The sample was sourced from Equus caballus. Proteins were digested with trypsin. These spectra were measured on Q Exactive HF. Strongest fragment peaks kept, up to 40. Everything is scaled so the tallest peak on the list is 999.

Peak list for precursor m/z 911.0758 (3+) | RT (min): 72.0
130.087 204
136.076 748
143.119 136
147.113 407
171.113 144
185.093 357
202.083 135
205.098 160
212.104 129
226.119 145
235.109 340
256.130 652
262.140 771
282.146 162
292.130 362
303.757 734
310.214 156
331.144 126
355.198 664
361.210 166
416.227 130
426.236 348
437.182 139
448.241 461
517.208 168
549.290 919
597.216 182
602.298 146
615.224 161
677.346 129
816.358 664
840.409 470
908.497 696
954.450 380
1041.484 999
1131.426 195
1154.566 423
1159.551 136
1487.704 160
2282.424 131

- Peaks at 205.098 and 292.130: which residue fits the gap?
  Difference 87.032, in line with serine (S) (residue mass 87.032).

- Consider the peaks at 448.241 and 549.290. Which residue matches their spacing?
  The match is threonine (T): gap 101.049, residue mass 101.048.

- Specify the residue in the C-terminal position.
  The residue is lysine (K).

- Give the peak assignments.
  {"130.09": "y1-NH3", "136.08": "Imm-Y", "143.12": "int(GI-CO)", "147.11": "y1", "171.11": "int(GI)", "202.08": "int(SN)", "205.10": "b2", "262.14": "y2", "292.13": "b3", "331.14": "int(C[Carbamidomethyl]GI)", "361.21": "y3", "437.18": "b4-H2O", "448.24": "y4", "517.21": "int(PTTC[Carbamidomethyl]G)", "549.29": "y5", "597.22": "b5-H2O", "615.22": "b5", "677.35": "y6", "840.41": "y7", "954.45": "y8", "1041.48": "y9", "1131.43": "b10", "1154.57": "y10", "1487.70": "y13"}

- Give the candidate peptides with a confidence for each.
  - FGSYC[Carbamidomethyl]PTTC[Carbamidomethyl]GIADFLSNYQTSVDK - 0.99

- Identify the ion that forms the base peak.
  The peak at m/z 1041.484 belongs to y9, i.e. the last 9 residues (SNYQTSVDK), charge 1+.

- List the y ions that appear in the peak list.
  y1, y2, y3, y4, y5, y6, y7, y8, y9, y10 and y13.

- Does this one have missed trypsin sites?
  None were missed.

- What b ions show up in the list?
  b2, b3, b5 and b10.